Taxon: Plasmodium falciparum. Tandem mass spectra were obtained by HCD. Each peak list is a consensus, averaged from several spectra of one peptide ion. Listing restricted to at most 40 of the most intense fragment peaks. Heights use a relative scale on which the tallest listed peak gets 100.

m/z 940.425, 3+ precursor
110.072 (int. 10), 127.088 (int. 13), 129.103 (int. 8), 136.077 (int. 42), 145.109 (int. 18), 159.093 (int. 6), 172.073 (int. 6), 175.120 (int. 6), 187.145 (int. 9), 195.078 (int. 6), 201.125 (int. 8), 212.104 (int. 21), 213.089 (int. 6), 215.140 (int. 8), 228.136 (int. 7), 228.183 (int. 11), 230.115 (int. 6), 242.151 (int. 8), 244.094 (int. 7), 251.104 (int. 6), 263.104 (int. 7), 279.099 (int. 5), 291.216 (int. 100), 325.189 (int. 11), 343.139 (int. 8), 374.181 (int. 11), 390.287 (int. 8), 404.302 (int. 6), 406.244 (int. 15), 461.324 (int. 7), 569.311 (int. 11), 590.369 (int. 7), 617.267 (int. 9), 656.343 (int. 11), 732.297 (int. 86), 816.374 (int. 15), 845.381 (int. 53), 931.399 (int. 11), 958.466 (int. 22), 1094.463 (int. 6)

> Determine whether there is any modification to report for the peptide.
Modified: yes (an iTRAQ 4-plex tag on the N-terminus, carbamidomethylation on C16 and an iTRAQ 4-plex tag on K20).

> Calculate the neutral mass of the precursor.
Neutral mass: 2818.253 Da; formula: (m/z − 1.00728) × 3.

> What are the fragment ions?
291.216: y1
406.244: y2
569.311: y3
656.343: y4
816.374: y5
931.399: y6
1094.463: y7
374.181: b2
617.267: b4
732.297: b5
845.381: b6
958.466: b7
187.145: internal TL-CO
212.104: internal QT-H2O
215.140: internal TL
230.115: internal QT
242.151: internal IQ
244.094: internal EN
251.104: internal SY
263.104: internal FD
279.099: internal DY
136.077: Imm-Y
145.109: tag ion

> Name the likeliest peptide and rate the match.
(itraq4)-NDENDIIQTLFDYYDC(cam)SYDK(itraq4)
Assignment confidence: confident

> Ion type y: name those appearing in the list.
y1, y2, y3, y4, y5, y6 and y7.

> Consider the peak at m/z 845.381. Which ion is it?
The ion at m/z 845.381 is b6, corresponding to the first 6 residues (NDENDI), charge 1+.

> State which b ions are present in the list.
b2, b4, b5, b6 and b7.